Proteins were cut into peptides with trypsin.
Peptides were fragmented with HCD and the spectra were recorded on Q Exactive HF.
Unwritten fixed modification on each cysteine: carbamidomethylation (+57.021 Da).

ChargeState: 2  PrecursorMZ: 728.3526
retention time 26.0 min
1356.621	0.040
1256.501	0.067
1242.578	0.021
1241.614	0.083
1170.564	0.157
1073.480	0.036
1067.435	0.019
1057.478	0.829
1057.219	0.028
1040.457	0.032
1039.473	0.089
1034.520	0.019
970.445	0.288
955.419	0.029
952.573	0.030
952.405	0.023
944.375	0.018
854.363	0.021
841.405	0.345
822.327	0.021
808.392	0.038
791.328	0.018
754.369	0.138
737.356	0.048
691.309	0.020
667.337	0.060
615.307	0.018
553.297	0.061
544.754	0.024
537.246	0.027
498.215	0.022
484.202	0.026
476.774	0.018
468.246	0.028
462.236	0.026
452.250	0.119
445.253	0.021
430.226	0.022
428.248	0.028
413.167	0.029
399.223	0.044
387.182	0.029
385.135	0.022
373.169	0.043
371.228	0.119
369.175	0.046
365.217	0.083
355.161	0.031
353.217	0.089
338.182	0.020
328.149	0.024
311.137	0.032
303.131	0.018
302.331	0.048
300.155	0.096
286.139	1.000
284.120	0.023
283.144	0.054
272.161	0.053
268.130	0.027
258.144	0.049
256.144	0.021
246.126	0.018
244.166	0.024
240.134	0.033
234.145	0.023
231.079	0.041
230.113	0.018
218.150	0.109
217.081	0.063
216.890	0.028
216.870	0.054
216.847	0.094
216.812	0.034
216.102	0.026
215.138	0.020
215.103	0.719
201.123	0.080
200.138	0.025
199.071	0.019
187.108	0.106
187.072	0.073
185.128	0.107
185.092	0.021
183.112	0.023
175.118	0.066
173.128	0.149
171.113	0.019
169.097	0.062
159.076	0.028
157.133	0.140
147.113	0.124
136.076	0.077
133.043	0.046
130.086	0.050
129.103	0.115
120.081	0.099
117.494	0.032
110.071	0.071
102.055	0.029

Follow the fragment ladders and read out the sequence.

The precursor has m/z 728.3526 and charge 2+, which gives a neutral mass of 1454.691 Da.

y series, read from the C-terminus, beginning at water plus a proton (19.018):
y1 147.113: +128.095 = K
y2 218.150: +71.037 = A
y3 365.217: +147.067 = F
y4 452.250: +87.033 = S
y5 553.297: +101.047 = T
y6 667.337: +114.040 = N
y7 754.369: +87.032 = S
y8 841.405: +87.036 = S
y9 970.445: +129.040 = E
y10 1057.478: +87.033 = S
y11 1170.564: +113.086 = L/I
y13 1356.621: +186.057 = a gap consistent with A + D, or E + G
From the final y ion to the whole peptide (MH+): 99.08 = V

In the b series, reading runs from the N-terminus and begins at a proton (1.007):
b2 215.103: +214.096 = a gap consistent with D + V
b3 286.139: +71.036 = A
b4 399.223: +113.084 = L/I

b 215.103 plus y 1356.621 differs from the neutral mass plus two protons by 115.02 = D

Calculated mass 1454.689 Da; matched peptide VDALSESSNTSFAK. The mass differences alone cannot distinguish L from I.

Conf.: 99%
Fragment matches: b3 (286.139), y10 (1057.478), b2 (215.103), y8 (841.405), y9 (970.445), y11 (1170.564), internal-AL-CO (157.133), y7 (754.369), y1 (147.113), y4 (452.250), a4 (371.228), y1-H2O (129.103), y2 (218.150), internal-AL (185.128), a2 (187.108), F immonium (120.081), internal-DAL (300.155), y10-H2O (1039.473), y3 (365.217), y2-NH3 (201.123), internal-DA (187.072), internal-SE (217.081), y5 (553.297), y6 (667.337), internal-ALS (272.161), y1-NH3 (130.086), a3 (258.144), y7-NH3^2 (369.175), b4 (399.223), y13 (1356.621), b11-H2O (1073.480), y10-NH3 (1040.457), E immonium (102.055), b5-H2O (468.246), internal-DA-CO (159.076), b3-H2O (268.130), y2-H2O (200.138), internal-SE-H2O (199.071), internal-SNT (303.131)